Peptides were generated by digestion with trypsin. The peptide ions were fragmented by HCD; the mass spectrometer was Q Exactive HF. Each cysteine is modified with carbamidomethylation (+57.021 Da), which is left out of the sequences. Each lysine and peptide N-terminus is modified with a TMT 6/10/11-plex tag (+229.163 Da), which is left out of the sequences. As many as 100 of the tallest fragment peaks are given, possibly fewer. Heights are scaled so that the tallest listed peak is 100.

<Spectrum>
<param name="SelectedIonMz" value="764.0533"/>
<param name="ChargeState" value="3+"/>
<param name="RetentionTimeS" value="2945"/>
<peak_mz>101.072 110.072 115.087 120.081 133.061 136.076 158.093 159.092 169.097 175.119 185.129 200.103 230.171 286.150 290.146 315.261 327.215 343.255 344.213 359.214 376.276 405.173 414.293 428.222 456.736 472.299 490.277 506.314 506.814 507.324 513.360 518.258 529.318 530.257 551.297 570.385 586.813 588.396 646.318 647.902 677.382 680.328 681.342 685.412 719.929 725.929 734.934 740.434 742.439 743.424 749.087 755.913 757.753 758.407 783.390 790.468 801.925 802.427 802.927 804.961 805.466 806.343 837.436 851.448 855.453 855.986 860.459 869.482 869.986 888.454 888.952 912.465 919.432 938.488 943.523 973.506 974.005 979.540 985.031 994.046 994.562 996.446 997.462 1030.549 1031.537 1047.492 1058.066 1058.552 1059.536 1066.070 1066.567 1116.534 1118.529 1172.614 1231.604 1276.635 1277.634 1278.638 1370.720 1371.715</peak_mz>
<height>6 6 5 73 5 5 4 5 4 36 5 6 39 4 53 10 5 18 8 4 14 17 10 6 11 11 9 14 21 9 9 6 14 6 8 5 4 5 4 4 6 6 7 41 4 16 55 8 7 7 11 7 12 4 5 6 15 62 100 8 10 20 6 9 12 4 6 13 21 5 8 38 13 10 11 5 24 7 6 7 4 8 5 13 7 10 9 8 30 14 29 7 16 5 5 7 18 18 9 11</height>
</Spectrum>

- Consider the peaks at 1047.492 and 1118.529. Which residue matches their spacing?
  Between the peaks lies a gap of 71.037, matching alanine (A), for which the residue mass is 71.037.

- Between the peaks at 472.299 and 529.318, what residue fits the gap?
  Gap 57.019: glycine (G), residue mass 57.021.

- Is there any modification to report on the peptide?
  Yes. The peptide carries the following: deamidation on N16.

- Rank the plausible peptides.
  EIGPNDGFLAQLCQLN(+0.98)DR
Assignment confidence: 0.99

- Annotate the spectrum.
  175.119 y1, 290.146 y2, 405.173 y3, 518.258 y4, 646.318 y5, 806.343 y6, 919.432 y7, 1047.492 y8, 1118.529 y9, 1231.604 y10, 359.214 b1, 472.299 b2, 529.318 b3, 855.453 b6, 912.465 b7, 1059.536 b8, 1172.614 b9, 1371.715 b11, 158.093 y1-NH3, 837.436 b6-H2O, 1031.537 a8, 101.072 immonium Q, 120.081 immonium F, 230.171 cleaved tag

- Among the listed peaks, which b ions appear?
  b1, b2, b3, b6, b7, b8, b9 and b11.

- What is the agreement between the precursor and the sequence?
  Theoretical m/z 764.0494; mass error +5.2 ppm.

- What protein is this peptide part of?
  Dual specificity protein phosphatase (Dusp3, A0ABK0LDS2), residues 185 to 202; it is shared, with other genes numbering 1.